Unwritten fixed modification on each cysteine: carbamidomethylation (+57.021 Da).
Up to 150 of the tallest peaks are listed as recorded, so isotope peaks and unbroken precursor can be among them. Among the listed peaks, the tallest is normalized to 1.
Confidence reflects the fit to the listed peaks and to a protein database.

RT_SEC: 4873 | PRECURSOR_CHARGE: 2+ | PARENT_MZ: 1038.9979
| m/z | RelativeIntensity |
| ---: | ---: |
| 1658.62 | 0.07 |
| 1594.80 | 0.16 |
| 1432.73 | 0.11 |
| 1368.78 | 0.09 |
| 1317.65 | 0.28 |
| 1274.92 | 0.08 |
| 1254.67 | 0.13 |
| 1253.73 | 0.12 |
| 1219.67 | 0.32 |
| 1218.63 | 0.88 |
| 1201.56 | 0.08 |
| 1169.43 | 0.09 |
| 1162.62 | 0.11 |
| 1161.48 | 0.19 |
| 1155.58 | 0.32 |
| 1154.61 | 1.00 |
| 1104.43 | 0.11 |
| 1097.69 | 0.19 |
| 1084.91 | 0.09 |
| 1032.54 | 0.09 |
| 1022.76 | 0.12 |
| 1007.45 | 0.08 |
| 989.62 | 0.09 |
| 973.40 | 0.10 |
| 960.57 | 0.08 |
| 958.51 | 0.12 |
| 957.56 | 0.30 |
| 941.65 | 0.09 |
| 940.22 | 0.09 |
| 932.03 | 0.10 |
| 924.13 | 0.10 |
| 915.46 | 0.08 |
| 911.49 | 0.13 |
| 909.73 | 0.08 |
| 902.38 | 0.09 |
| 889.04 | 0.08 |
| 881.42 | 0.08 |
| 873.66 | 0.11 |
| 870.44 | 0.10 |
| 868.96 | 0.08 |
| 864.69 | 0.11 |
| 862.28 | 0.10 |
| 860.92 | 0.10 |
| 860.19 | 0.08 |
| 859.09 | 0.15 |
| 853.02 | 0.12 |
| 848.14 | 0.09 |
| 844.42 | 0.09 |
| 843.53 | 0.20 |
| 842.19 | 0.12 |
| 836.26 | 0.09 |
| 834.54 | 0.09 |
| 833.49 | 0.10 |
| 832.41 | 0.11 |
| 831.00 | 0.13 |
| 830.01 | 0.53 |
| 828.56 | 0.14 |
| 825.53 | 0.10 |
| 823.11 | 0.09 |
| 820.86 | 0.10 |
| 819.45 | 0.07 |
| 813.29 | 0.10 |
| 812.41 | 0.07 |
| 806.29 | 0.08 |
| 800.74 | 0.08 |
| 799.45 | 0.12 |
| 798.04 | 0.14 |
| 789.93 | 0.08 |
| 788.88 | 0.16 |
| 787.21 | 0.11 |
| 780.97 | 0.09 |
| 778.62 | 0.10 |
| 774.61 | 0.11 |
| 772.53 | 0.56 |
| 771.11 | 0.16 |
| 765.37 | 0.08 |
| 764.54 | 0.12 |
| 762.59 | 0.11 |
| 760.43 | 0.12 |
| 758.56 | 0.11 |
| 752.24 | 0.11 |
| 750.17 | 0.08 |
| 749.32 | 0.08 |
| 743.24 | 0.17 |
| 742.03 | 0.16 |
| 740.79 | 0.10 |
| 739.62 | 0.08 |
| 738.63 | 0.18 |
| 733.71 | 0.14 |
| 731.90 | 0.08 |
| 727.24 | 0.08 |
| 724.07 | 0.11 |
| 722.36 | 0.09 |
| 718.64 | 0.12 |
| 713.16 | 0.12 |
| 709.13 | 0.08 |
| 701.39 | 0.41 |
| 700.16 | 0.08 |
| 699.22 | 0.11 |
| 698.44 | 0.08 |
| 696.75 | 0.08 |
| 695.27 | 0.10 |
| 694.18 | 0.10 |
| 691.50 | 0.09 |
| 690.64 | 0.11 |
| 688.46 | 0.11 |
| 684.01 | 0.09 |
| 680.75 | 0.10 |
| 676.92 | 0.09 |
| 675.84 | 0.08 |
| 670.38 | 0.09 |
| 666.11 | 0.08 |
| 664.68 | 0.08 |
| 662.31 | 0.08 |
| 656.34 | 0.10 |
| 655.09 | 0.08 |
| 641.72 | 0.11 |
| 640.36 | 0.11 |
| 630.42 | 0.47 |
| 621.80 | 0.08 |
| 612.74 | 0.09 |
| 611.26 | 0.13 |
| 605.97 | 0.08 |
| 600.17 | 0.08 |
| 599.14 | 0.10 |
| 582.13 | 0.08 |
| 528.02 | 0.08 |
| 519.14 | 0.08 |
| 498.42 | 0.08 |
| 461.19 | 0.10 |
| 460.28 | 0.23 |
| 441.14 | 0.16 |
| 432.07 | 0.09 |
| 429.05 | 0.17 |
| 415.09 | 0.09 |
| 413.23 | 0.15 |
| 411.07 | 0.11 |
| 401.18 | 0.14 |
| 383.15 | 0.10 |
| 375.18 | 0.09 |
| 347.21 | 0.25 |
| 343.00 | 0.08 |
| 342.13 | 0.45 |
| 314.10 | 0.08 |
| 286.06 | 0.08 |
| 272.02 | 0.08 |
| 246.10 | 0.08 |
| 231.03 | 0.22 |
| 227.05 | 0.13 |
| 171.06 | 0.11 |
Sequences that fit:
1. TETSPEDVGGM[+15.9949]NAAAGILTAR: 99%
Modifications: oxidation on M11 | Chemical formula: C84H141N25O34S | Species: Solanum lycopersicum | Neutral mass: 2075.981 Da | Residues whose order the peaks leave open: T1-E2, P5-E6, G16-I17, A20-R21
Ions assigned:
m/z 246.10: y2
m/z 347.21: y3
m/z 460.28: y4
m/z 630.42: y6
m/z 701.39: y7
m/z 772.53: y8
m/z 843.53: y9
m/z 957.56: y10
m/z 1161.48: y12
m/z 1218.63: y13
m/z 1317.65: y14
m/z 1432.73: y15
m/z 830.01: y17++
m/z 873.66: y18++
m/z 924.13: y19++
m/z 231.03: b2
m/z 760.43: b7
m/z 973.40: b10
m/z 825.53: y9-H2O
m/z 1201.56: y13-NH3
m/z 314.10: b3-H2O
m/z 401.18: b4-H2O
m/z 461.19: y4 isotope
m/z 844.42: y9 isotope
m/z 958.51: y10 isotope
m/z 1162.62: y12 isotope
m/z 1219.67: y13 isotope

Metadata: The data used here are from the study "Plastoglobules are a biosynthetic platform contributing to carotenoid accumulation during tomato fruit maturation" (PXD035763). Origin (species): Solanum lycopersicum. Recorded for this sample: strain: Micro-Tom; material: fruit plastoglobules. Cleavage enzyme: trypsin. Analysis was carried out on Orbitrap Exploris 480. Fragment tolerance: 0.5 m/z.